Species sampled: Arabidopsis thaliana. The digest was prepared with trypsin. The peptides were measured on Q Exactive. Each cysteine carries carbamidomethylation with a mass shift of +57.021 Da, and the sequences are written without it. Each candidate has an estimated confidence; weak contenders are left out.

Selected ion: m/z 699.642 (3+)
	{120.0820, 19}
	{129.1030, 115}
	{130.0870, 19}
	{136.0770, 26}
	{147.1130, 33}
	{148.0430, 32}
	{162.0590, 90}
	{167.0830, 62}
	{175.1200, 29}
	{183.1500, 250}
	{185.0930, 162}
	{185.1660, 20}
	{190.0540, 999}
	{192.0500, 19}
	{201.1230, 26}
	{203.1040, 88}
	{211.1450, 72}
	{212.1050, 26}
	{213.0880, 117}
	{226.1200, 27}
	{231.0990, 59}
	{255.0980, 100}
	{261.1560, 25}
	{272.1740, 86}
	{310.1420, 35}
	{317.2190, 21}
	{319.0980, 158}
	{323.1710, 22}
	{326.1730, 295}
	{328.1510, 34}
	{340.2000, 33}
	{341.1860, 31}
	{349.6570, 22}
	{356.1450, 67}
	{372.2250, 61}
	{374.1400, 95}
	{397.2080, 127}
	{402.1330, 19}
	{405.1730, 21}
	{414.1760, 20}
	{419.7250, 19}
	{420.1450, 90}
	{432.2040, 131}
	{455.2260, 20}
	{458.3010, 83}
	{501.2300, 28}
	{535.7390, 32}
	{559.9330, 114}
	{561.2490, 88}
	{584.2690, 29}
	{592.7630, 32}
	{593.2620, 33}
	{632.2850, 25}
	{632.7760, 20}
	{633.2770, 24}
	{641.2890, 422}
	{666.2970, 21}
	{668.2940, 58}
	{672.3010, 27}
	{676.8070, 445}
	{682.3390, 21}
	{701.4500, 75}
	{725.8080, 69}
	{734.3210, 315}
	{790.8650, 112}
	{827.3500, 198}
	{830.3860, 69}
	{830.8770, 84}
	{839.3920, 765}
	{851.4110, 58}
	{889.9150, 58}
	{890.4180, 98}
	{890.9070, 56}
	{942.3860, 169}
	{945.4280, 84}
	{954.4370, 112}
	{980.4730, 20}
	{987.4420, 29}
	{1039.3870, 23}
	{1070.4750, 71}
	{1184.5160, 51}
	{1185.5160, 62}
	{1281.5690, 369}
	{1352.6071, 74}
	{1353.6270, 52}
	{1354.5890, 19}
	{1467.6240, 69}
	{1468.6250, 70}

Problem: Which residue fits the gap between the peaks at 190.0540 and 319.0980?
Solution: The gap equals 129.0440 and corresponds to glutamate (E), which has a residue mass of 129.0426.

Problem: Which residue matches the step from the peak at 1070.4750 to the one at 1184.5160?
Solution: Observed 114.0410, residue mass 114.0429, matched to asparagine (N).

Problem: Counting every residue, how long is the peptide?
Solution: Length: 17 residues.

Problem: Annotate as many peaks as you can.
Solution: a1 = 162.0590, y1 = 175.1200, PI-CO internal = 183.1500, b1 = 190.0540, ET-CO internal = 203.1040, PI internal = 211.1450, PN internal = 212.1050, ET-H2O internal = 213.0880, ET internal = 231.0990, b2-CH4SO = 255.0980, y2 = 272.1740, ETP-H2O internal = 310.1420, b2 = 319.0980, PID internal = 326.1730, ETP internal = 328.1510, PNK internal = 340.2000, y5^2 = 349.6570, b3-CH4SO = 356.1450, PIDA internal = 397.2080, b3-H2O = 402.1330, y6-H2O^2 = 405.1730, y6^2 = 414.1760, b3 = 420.1450, y3 = 432.2040, PNKD internal = 455.2260, y8^2 = 535.7390, y14^3 = 559.9330, y4 = 561.2490, PNKDE internal = 584.2690, y9^2 = 592.7630, y9^2 13C = 593.2620, y10-H2O^2 = 632.2850, y10-NH3^2 = 632.7760, y10-NH3^2 13C = 633.2770, y10^2 = 641.2890, y11-NH3^2 = 668.2940, y11^2 = 676.8070, y12-NH3^2 = 725.8080, y12^2 = 734.3210, y13^2 = 790.8650, y6 = 827.3500, y14-H2O^2 = 830.3860, y14-NH3^2 = 830.8770, y14^2 = 839.3920, y15^2 = 889.9150, y15^2 13C = 890.4180, y7 = 942.3860, y16-H2O^2 = 945.4280, y16^2 = 954.4370, y8 = 1070.4750, y9 = 1184.5160, y9 13C = 1185.5160, y10 = 1281.5690, y11 = 1352.6071, y12 = 1467.6240, y12 13C = 1468.6250

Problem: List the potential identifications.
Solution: {"[Acetyl]-M[Oxidation]ETPIDAPNKDEHECPR": "near certain"}